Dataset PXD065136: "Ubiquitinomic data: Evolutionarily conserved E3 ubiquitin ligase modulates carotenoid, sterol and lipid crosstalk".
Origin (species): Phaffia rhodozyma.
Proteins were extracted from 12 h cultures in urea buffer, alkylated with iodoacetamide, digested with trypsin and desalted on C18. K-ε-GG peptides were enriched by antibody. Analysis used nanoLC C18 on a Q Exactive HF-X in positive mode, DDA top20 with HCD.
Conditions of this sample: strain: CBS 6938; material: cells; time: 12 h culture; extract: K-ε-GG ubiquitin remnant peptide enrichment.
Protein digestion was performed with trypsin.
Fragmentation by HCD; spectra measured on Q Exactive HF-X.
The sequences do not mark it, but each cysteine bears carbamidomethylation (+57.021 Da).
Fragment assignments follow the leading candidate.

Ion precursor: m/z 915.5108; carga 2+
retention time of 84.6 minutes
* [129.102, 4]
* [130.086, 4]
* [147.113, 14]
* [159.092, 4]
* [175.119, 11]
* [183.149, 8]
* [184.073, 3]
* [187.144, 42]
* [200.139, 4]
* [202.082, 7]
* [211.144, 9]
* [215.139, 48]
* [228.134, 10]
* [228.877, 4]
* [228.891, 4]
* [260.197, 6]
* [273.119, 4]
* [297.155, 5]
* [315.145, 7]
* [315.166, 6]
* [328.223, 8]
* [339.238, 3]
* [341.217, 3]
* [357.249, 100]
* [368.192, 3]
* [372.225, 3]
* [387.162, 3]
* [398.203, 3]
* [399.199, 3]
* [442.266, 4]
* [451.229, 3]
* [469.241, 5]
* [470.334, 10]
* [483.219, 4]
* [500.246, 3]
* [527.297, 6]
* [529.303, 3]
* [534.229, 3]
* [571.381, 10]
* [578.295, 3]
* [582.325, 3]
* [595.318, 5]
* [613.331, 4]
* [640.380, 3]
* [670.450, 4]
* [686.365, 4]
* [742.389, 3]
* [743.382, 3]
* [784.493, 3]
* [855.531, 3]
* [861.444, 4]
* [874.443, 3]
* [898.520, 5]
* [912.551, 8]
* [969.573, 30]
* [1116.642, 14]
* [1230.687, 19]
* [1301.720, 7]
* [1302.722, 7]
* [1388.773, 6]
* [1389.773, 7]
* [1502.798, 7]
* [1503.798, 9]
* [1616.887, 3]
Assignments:
| m/z | ion |
|---|---|
| 129.102 | y1-18 |
| 130.086 | y1-17 |
| 147.113 | y1 |
| 183.149 | internal-IP-28 |
| 184.073 | internal-NS-18 |
| 187.144 | a2 |
| 200.139 | internal-IN-28 |
| 202.082 | internal-NS |
| 211.144 | internal-IP |
| 215.139 | b2 |
| 228.134 | internal-IN |
| 260.197 | y2 |
| 273.119 | internal-NSA |
| 297.155 | internal-INS-18 |
| 315.166 | internal-INS |
| 328.223 | b3 |
| 339.238 | y3-18 |
| 341.217 | internal-IIN |
| 357.249 | y3 |
| 387.162 | internal-NSAN |
| 442.266 | b4 |
| 470.334 | y4 |
| 529.303 | b5 |
| 571.381 | y5 |
| 582.325 | b6-18 |
| 670.450 | y6 |
| 686.365 | y14-17^2+ |
| 743.382 | y15-17^2+ |
| 784.493 | y7 |
| 855.531 | y8 |
| 861.444 | b8 |
| 912.551 | y9 |
| 969.573 | y10 |
| 1116.642 | y11 |
| 1230.687 | y12 |
| 1301.720 | y13 |
| 1302.722 | y13 13C |
| 1502.798 | y15 |
| 1503.798 | y15 13C |
Top hit: TIINSANFGGANVTIPLK
How sure: 99%
Competing matches: none
Modifications: none
Chemical formula: C82H136N22O25
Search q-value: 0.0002
Protein: Pentafunctional AROM polypeptide (A0A0F7SV77)
Protein positions: 1379-1396
Observed mass: 1829.007 Da